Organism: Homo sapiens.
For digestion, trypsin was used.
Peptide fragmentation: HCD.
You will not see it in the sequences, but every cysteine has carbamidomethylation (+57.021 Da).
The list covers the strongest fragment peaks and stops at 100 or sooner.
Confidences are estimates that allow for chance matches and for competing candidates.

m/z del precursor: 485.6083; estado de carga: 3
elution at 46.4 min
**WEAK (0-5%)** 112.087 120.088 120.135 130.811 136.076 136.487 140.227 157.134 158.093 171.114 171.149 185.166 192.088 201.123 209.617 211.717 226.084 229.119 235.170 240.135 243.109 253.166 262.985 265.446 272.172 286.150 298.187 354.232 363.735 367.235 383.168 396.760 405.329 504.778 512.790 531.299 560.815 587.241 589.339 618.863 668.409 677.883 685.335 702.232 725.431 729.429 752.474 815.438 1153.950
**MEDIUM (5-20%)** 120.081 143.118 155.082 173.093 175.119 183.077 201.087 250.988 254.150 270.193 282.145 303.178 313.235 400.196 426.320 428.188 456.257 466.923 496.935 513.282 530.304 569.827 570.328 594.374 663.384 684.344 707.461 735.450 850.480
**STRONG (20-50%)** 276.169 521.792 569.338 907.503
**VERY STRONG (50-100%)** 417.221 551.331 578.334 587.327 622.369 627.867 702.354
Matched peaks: 175.119 y1, 303.178 y2, 417.221 y3, 530.304 y4, 587.327 y5, 702.354 y6, 815.438 y7, 521.792 y9^2+, 578.334 y10^2+, 627.867 y11^2+, 663.384 y12^2+, 201.087 b2, 569.338 b5, 158.093 y1-NH3, 286.150 y2-NH3, 400.196 y3-NH3, 513.282 y4-NH3, 684.344 y6-H2O, 512.790 y9-H2O^2+, 618.863 y11-H2O^2+, 183.077 b2-H2O, 282.145 b3-H2O, 551.331 b5-H2O, 276.169 b5-H2O^2+, 622.369 b6-H2O, 735.450 b7-H2O, 850.480 b8-H2O, 907.503 b9-H2O, 173.093 a2, 143.118 int AV-CO, 171.114 int AV, 201.123 int ID-CO, 229.119 int ID, 243.109 int NQ, 270.193 int LR, 456.257 int RAID, 112.087 immonium R-NH3
Possible identities: {"EAVLRAIDGINQR": "99%"}
Modifications: none
Elemental formula: C61H107N21O20
Calculated mass: 1453.8001 Da
Error: +2.0 ppm
Share of listed intensity explained: 79%
Protein: Cathelicidin antimicrobial peptide (CAMP, P49913)
Taxon: Homo sapiens
Order not fixed by the main ion series: none